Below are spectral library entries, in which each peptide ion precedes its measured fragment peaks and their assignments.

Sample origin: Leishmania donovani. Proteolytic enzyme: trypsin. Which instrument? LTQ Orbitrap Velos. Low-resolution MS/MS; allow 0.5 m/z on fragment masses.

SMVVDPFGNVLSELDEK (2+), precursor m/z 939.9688
productMz = 313.98, I = 5
productMz = 318.15, I = 7, ann = b3
productMz = 386.31, I = 4
productMz = 417.15, I = 7, ann = b4
productMz = 443.34, I = 3
productMz = 504.29, I = 10, ann = y4
productMz = 532.24, I = 12, ann = b5
productMz = 559.32, I = 4
productMz = 588.18, I = 3
productMz = 630.44, I = 4
productMz = 633.39, I = 8, ann = y5
productMz = 684.41, I = 3
productMz = 720.34, I = 14, ann = y6
productMz = 729.42, I = 4
productMz = 732.33, I = 4
productMz = 776.47, I = 5, ann = b7
productMz = 786.53, I = 7
productMz = 809.34, I = 5
productMz = 812.24, I = 5
productMz = 825.35, I = 7
productMz = 833.50, I = 17, ann = y7
productMz = 866.47, I = 8
productMz = 912.51, I = 6
productMz = 1029.48, I = 7
productMz = 1046.54, I = 13, ann = y9 or b10
productMz = 1072.41, I = 5
productMz = 1094.63, I = 5
productMz = 1103.88, I = 4
productMz = 1104.62, I = 11
productMz = 1129.66, I = 6
productMz = 1151.63, I = 9
productMz = 1159.45, I = 17, ann = b11
productMz = 1249.52, I = 5
productMz = 1251.64, I = 4
productMz = 1347.64, I = 100, ann = y12
productMz = 1418.67, I = 4
productMz = 1444.61, I = 4, ann = y13-H2O
productMz = 1462.78, I = 51, ann = y13
productMz = 1489.73, I = 5
productMz = 1560.90, I = 16
Confidence: secure